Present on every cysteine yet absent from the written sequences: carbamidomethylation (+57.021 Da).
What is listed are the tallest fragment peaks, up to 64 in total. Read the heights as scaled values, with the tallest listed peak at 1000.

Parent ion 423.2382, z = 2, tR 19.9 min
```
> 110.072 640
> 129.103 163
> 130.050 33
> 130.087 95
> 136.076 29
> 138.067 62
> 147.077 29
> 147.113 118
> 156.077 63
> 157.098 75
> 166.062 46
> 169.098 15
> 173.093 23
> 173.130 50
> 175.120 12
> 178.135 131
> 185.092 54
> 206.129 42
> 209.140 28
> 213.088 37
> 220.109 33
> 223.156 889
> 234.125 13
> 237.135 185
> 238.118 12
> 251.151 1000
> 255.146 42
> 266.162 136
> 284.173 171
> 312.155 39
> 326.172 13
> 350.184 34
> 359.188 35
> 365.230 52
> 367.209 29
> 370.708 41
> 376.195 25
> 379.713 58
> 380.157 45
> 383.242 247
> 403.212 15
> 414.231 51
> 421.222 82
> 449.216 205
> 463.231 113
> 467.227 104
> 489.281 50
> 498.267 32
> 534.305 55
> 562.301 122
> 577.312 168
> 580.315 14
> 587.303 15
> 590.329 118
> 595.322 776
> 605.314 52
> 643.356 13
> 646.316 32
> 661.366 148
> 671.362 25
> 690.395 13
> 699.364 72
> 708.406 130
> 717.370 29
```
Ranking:
#1 HLPDVHK	99%
Modifications: none; Theoretical neutral mass: 844.4555 Da; Error: +7.5 ppm; Bond coverage: 6 of 6; Protein match: Follicle-stimulating hormone receptor (FSHR, P23945); Position in protein: 134-140; Neutral mass: 844.462 Da
Assignments:
251.151,b2
223.156,a2
595.322,y5
110.072,H immonium
383.242,y3
449.216,internal PDVH
237.135,internal VH
284.173,y2
577.312,y5-H2O
129.103,y1-H2O
266.162,y2-H2O
708.406,y6
562.301,b5
147.113,y1
463.231,b4
130.087,y1-NH3
699.364,b6
534.305,a5
185.092,internal PD-CO
365.230,y3-H2O
414.231,p-H2O^2
312.155,internal PDV
213.088,internal PD
350.184,b6^2
498.267,y4
209.140,internal VH-CO
671.362,a6
690.395,y6-H2O
326.172,internal LPD

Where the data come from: The sample was obtained from Homo sapiens. The sample was digested using trypsin. Fragmentation method: HCD.